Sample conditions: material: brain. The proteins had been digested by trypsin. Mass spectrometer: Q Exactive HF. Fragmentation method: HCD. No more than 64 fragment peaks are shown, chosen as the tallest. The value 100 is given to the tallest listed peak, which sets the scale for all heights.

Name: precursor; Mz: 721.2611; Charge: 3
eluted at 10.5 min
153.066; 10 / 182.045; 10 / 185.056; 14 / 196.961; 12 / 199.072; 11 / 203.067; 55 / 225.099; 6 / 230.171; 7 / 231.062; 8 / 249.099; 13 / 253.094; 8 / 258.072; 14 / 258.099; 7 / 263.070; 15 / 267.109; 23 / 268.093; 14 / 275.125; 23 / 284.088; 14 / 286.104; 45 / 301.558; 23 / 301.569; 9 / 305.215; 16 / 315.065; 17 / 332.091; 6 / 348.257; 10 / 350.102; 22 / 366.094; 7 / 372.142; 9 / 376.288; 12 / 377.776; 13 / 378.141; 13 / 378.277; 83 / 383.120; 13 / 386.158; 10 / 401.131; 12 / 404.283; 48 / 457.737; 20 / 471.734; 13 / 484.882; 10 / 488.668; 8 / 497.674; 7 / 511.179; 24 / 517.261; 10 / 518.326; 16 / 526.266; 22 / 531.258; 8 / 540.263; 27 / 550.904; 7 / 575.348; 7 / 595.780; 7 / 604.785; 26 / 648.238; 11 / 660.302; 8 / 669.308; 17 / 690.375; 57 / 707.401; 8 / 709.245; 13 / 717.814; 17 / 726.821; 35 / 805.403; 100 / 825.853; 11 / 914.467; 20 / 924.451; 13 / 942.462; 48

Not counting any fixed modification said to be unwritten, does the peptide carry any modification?
Yes, the peptide has a TMTpro tag on the N-terminus, oxidation on M11, oxidation on M13 and phosphorylation on S14.

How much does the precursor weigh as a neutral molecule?
2160.761 Da; that is (m/z − 1.00728) times 3.

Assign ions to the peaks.
y2-H3PO4 = 203.067, int DH-CO = 225.099, int DD = 231.062, int HE-H2O = 249.099, int DH = 253.094, int DM[+15.9949] = 263.070, int HE = 267.109, int HH = 275.125, tag ion = 305.215, y3-H3PO4 = 350.102, a1 = 376.288, b1 = 404.283, b6++ = 471.734, int HEED = 511.179, b2 = 518.326, b7-H2O++ = 531.258, b7++ = 540.263, b3 = 575.348, b8-H2O++ = 595.780, b8++ = 604.785, b9-H2O++ = 660.302, b9++ = 669.308, b4 = 690.375, b10-H2O++ = 717.814, b10++ = 726.821, b5 = 805.403, a6 = 914.467, b6-H2O = 924.451, b6 = 942.462

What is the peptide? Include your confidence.
[+304.2071]-VNGDDHHEEDM[+15.9949]DM[+15.9949]S[+79.9663]D
Confidence: 99%

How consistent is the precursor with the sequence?
With a calculated m/z of 721.2597, the error comes to +1.9 ppm.

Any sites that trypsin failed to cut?
It has none.